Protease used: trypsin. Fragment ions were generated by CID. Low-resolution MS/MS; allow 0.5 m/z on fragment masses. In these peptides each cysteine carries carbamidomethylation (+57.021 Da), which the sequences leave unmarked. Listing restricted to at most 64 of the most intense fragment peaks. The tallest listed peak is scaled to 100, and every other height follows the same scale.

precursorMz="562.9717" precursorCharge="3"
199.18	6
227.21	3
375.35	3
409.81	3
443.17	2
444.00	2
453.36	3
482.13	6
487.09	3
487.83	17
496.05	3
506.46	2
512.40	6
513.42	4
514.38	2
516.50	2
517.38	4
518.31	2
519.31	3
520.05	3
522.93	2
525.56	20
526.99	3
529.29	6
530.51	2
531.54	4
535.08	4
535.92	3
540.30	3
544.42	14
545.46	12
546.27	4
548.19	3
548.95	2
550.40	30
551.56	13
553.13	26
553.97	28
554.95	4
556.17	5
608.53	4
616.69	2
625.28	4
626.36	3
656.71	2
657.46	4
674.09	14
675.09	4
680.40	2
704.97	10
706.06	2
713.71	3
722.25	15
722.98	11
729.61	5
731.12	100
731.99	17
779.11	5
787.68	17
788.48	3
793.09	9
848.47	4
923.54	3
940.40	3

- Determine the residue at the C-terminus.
  That is arginine (R).

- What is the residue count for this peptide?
  Residues: 14.

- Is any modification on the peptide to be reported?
  No modifications to list.

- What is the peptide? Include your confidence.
  ILNNQNHEVIHLSR - very high

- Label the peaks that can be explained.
  y3+: 375.35
y4+: 512.40
y5+: 625.28
y9++: 553.13
y11++: 674.09
y12++: 731.12
y12+++: 487.83
y13++: 787.68
y13+++: 525.56
b2+: 227.21
a2+: 199.18

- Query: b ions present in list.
  b2.